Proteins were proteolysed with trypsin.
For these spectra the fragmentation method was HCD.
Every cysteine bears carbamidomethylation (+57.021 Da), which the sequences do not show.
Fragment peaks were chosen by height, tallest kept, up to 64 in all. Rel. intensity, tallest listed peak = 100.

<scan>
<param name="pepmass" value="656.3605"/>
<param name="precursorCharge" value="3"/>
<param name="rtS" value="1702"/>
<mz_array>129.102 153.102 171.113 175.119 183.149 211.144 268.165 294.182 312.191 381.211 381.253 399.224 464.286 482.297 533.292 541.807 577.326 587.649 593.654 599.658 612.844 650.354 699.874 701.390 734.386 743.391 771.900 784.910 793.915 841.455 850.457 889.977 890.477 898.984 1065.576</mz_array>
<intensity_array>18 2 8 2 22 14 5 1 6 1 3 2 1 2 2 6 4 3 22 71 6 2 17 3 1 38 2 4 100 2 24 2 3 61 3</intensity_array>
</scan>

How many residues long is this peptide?
Peptide length = 18 residues.

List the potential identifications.
(ac)-KPLTSSSAAPQRPISTQR
Probability correct: 99%

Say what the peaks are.
b1: 171.113
y1: 175.119
internal PL-CO: 183.149
internal PL: 211.144
b2: 268.165
internal PLT-H2O: 294.182
internal PLT: 312.191
b3: 381.253
internal PLTS: 399.224
b4-H2O: 464.286
b4: 482.297
y9-NH3 2+: 533.292
y9 2+: 541.807
y10 2+: 577.326
y17 3+: 599.658
y11 2+: 612.844
parent-H2O 3+: 650.354
y13 2+: 699.874
y6: 701.390
y14-H2O 2+: 734.386
b7: 743.391
y15-H2O 2+: 784.910
y15 2+: 793.915
y16-H2O 2+: 841.455
y16 2+: 850.457
y17-H2O 2+: 889.977
y17-NH3 2+: 890.477
y17 2+: 898.984
y9-NH3: 1065.576